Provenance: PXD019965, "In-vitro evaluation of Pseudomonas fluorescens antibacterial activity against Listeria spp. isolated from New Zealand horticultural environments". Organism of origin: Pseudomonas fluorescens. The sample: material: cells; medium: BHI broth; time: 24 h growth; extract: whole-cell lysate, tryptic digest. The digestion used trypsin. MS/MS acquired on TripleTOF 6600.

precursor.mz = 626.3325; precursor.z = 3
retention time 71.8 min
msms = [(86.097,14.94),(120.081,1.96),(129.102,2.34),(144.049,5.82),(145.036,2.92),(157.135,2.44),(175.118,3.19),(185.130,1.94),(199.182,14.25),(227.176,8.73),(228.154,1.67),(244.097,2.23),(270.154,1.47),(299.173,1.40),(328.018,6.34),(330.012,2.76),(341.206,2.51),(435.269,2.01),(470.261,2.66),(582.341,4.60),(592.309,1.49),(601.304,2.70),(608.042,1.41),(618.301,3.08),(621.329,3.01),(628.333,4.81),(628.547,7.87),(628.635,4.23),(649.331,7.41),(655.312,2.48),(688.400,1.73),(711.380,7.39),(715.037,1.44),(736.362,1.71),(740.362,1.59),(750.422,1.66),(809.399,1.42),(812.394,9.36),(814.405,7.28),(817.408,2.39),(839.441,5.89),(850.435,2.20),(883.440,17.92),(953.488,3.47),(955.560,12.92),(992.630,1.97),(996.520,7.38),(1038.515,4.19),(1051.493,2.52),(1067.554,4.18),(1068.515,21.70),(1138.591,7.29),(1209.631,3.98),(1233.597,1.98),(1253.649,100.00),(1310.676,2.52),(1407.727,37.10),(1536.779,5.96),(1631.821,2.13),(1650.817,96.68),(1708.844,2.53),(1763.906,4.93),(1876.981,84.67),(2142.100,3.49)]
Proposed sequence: IINEPTAAALAYGMDKAK
P(correct): 99%
PTMs: none; Elemental formula: C83H137N21O26S; Calculated mass: 1875.9764 Da; Precursor error: -0.4 ppm; Share of listed intensity explained: 57%; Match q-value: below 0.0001; Source protein: Chaperone protein DnaK (dnaK, Q3KIA0); Neutral mass: 1875.976 Da
What each peak is: imm(L/I) 86.10, y1-H2O+ 129.10, int AL-CO 157.14, int AL 185.13, a2+ 199.18, b2+ 227.18, b4+ 470.26, y5+ 592.31, y6+ 649.33, y7+ 812.39, y16-NH3++ 817.41, y8+ 883.44, y9+ 996.52, y10+ 1067.55, y11+ 1138.59, y12+ 1209.63, y13+ 1310.68, y14+ 1407.73, y15+ 1536.78, y16+ 1650.82, y17+ 1763.91, precursor+ 1876.98